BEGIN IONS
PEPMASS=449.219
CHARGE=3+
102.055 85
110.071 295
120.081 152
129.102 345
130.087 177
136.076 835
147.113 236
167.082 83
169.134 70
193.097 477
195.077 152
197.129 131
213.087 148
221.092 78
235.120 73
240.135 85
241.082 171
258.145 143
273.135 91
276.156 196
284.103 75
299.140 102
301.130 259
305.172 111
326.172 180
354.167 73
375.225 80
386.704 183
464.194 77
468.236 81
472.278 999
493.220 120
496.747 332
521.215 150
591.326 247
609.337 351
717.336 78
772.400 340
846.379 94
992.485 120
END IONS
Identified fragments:
102.06,imm(E)
110.07,imm(H)
129.10,y1-H2O
130.09,y1-NH3
136.08,imm(Y)
147.11,y1
169.13,int. PV-CO
193.10,int. GY-CO
197.13,int. PV
213.09,a2
221.09,int. GY
235.12,int. HP
241.08,b2
258.15,y2-H2O
273.14,int. YH-CO
276.16,y2
301.13,int. YH
305.17,y5^2
326.17,a3
354.17,b3
375.23,y3
386.70,y6^2
464.19,int. YYH
468.24,y7^2
472.28,y4
496.75,y8^2
521.22,int. GYYH
591.33,y5-H2O
609.34,y5
772.40,y6
992.49,y8
Possible sequences:
1. (pyro)-EELGYYHPVEK - 99%
Mods: cyclisation to pyroglutamate on the N-terminus
Elemental formula: C63H88N14O19
Bonds covered: 9 of 10

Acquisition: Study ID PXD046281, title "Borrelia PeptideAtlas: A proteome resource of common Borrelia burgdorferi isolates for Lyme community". The specimen is from Borreliella burgdorferi. Experimental condition: run type: fraction series; strain: B31-5A4; extract: total proteome, high pH reversed-phase fractionation; fraction: fraction 8.